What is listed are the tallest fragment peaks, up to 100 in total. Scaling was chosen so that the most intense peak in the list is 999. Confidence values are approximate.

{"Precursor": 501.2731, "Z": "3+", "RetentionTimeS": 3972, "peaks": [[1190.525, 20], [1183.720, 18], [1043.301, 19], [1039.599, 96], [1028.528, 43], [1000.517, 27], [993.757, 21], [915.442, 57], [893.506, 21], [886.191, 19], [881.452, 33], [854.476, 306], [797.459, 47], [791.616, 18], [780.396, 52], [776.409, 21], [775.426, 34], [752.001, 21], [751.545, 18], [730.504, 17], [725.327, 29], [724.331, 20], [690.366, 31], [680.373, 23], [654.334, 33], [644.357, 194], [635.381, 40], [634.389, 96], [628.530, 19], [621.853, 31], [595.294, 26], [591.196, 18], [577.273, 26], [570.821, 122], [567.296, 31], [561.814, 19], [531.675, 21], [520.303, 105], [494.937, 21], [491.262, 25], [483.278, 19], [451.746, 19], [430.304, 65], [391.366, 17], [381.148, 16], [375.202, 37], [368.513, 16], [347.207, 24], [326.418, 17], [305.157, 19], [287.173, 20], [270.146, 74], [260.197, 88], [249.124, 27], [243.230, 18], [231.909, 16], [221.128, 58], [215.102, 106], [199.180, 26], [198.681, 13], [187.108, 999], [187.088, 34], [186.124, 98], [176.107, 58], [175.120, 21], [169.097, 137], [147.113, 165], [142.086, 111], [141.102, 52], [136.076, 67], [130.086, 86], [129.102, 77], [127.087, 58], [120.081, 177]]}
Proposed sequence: DVFTK(+57.02)GYGFGLIK
ID confidence: 0.90
Mods: carbamidomethylation on K5 | Elemental formula: C72H108N16O19 | Explained intensity: 64% | Bond coverage: 9 of 12 | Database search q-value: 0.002 | Taxon: Mus musculus | Order taken from the database: D1-V2, G8-F9, G10-L11
Annotated peaks:
| m/z | ion |
|---|---|
| 120.081 | F immonium |
| 129.102 | y1-H2O |
| 130.086 | y1-NH3 |
| 136.076 | Y immonium |
| 147.113 | y1 |
| 187.108 | a2 |
| 215.102 | b2 |
| 221.128 | internal FT-CO |
| 249.124 | internal FT |
| 260.197 | y2 |
| 287.173 | internal TK(+57.02) |
| 375.202 | internal GFGL |
| 430.304 | y4 |
| 491.262 | internal FTK(+57.02)G |
| 520.303 | y9^2 |
| 561.814 | y10-H2O^2 |
| 570.821 | y10^2 |
| 634.389 | y6 |
| 644.357 | y11^2 |
| 797.459 | y7 |
| 854.476 | y8 |
| 1039.599 | y9 |

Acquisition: The sample was sourced from Mus musculus. Experimental condition: strain: CD-1 IGS. Digestion was done with trypsin. The instrument in this experiment was Orbitrap Fusion.